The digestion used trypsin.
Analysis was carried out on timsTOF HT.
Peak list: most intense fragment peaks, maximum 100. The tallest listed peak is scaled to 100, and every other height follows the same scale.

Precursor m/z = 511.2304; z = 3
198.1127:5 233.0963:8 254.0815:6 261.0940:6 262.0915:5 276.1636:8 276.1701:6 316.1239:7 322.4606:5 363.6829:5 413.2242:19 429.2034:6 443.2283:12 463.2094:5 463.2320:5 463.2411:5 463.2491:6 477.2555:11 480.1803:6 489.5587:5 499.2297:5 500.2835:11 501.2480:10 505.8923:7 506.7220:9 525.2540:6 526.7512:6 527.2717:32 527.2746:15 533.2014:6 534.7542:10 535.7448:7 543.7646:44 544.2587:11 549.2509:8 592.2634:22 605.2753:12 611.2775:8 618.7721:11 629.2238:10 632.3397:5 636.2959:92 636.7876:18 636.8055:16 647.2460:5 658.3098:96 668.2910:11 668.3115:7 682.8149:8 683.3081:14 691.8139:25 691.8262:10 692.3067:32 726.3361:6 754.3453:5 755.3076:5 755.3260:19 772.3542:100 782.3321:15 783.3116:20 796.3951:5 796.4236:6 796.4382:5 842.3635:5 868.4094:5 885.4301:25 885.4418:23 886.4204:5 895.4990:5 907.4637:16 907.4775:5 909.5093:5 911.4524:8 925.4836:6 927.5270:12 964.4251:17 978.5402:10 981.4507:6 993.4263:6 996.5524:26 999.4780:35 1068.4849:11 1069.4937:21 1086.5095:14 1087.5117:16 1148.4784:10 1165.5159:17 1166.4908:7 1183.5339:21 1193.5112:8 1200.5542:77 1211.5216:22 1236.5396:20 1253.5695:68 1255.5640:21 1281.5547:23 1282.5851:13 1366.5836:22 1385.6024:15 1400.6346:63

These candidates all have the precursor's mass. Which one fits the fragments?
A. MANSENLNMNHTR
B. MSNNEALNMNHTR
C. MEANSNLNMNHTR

Candidate C.

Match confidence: 99%
Assignments: 276.1636: y2; 413.2242: y3; 527.2717: y4; 658.3098: y5; 772.3542: y6; 885.4418: y7; 443.2283: y7²⁺; 999.4780: y8; 1086.5095: y9; 543.7646: y9²⁺; 1200.5542: y10; 636.2959: y11²⁺; 1400.6346: y12; 261.0940: b2; 533.2014: b5; 647.2460: b6; 198.1127: y3-H2O²⁺; 754.3453: y6-H2O; 755.3260: y6-NH3; 868.4094: y7-NH3; 981.4507: y8-H2O; 1068.4849: y9-H2O; 1069.4937: y9-NH3; 534.7542: y9-H2O²⁺; 1183.5339: y10-NH3; 592.2634: y10-NH3²⁺; 1253.5695: y11-H2O; 691.8139: y12-H2O²⁺; 692.3067: y12-NH3²⁺; 629.2238: b6-H2O; 233.0963: a2; 316.1239: int(NSN); 1087.5117: y9+i